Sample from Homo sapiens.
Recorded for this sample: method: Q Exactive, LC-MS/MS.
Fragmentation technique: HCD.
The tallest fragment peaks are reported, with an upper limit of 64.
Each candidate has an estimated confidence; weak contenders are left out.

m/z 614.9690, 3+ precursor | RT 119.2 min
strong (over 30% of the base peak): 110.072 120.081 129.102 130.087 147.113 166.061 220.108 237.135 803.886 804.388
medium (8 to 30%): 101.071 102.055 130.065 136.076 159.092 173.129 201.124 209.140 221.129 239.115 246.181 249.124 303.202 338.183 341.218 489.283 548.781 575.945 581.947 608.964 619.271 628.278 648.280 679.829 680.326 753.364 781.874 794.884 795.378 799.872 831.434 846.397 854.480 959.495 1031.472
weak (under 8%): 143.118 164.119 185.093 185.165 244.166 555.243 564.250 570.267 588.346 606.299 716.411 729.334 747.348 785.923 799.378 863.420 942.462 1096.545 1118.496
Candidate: VHTFFDHQDQVWGVK
Assignment confidence: 99%
Calculated mass: 1841.8849 Da
Protein match: Superkiller complex protein 8 (SKIC8, Q9GZS3)
Observed mass: 1841.885 Da
Order not shown by the fragments: none
Identified fragments:
m/z 101.071: Q immonium
m/z 110.072: H immonium
m/z 120.081: F immonium
m/z 129.102: y1-18
m/z 130.087: y1-17
m/z 147.113: y1
m/z 159.092: W immonium
m/z 209.140: a2
m/z 221.129: int TF-28
m/z 237.135: b2
m/z 239.115: int HT
m/z 246.181: y2
m/z 249.124: int TF
m/z 303.202: y3
m/z 338.183: b3
m/z 489.283: y4
m/z 548.781: y9^2
m/z 555.243: b9-18^2
m/z 564.250: b9^2
m/z 581.947: y14^3
m/z 588.346: y5
m/z 606.299: y10^2
m/z 608.964: parent-18^3
m/z 619.271: b10-18^2
m/z 628.278: b10^2
m/z 679.829: y11^2
m/z 680.326: y11^2 13C
m/z 716.411: y6
m/z 729.334: b6-18
m/z 747.348: b6
m/z 753.364: y12^2
m/z 794.884: y13-18^2
m/z 795.378: y13-17^2
m/z 803.886: y13^2
m/z 804.388: y13^2 13C
m/z 831.434: y7
m/z 863.420: y14-18^2
m/z 942.462: y8-17
m/z 959.495: y8
m/z 1096.545: y9